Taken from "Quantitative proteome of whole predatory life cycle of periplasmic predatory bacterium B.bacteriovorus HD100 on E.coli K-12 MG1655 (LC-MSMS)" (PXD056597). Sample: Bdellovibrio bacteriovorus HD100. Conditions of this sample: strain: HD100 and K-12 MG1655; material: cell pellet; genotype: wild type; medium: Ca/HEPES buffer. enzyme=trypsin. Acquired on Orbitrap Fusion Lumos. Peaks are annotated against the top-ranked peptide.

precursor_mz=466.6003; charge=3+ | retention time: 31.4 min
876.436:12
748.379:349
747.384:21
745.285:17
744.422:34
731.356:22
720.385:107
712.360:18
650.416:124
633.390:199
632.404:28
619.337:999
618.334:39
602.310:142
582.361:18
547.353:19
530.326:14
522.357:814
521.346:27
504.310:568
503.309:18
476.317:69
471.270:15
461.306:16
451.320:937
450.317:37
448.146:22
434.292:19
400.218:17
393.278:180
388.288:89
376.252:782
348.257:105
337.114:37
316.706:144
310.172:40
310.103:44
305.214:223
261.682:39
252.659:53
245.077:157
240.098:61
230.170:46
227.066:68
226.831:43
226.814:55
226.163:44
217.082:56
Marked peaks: 217.082 -> internal DE-CO, 226.163 -> y_1^2, 227.066 -> internal DE-H2O, 245.077 -> internal DE, 261.682 -> y_2^2, 305.214 -> intact tag, 348.257 -> a_1, 376.252 -> b_1, 434.292 -> y_1-NH3, 451.320 -> y_1, 476.317 -> a_2, 504.310 -> b_2, 522.357 -> y_2, 602.310 -> b_3-NH3, 619.337 -> b_3, 632.404 -> y_3-H2O, 633.390 -> y_3-NH3, 650.416 -> y_3, 720.385 -> a_4, 731.356 -> b_4-NH3, 748.379 -> b_4, 876.436 -> b_5
Proposed peptides: {"(tmtpro)-AQDEQAK(tmtpro)": "98%"}
Modifications: a TMTpro tag on the N-terminus and a TMTpro tag on K7
Elemental formula: C47[13C]14H102N12[15N]4O20
Share of listed intensity explained: 84%
From protein: Uncharacterized protein (Bd2697, Q6MJS2)
Location: 244-250
Organism: Bdellovibrio bacteriovorus
Residues whose order the peaks leave open: none